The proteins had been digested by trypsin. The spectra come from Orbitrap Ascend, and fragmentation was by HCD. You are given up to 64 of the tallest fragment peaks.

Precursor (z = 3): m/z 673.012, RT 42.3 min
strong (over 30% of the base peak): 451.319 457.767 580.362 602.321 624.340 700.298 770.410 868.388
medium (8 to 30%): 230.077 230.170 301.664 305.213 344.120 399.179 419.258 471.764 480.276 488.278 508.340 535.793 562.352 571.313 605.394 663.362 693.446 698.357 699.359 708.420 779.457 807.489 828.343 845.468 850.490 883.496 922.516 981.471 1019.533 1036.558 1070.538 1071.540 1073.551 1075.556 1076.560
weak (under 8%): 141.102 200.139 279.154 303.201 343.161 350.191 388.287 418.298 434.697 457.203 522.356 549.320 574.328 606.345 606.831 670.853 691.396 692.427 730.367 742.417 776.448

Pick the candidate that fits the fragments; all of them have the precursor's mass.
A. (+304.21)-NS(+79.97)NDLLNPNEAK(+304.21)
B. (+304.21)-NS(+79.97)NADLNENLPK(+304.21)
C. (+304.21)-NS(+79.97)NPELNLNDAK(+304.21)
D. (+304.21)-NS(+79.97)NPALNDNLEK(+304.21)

D

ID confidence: 99%
Explained peaks:
- 451.319: y1
- 580.362: y2
- 693.446: y3
- 807.489: y4
- 922.516: y5
- 1036.558: y6
- 419.258: b1
- 700.298: b3
- 868.388: b5
- 981.471: b6
- 562.352: y2-H2O
- 1019.533: y6-NH3
- 488.278: b2-H3PO4
- 602.321: b3-H3PO4
- 770.410: b5-H3PO4
- 883.496: b6-H3PO4
- 230.077: ND internal
- 343.161: LND internal
- 344.120: NDN internal
- 457.203: LNDN internal
- 305.213: cleaved tag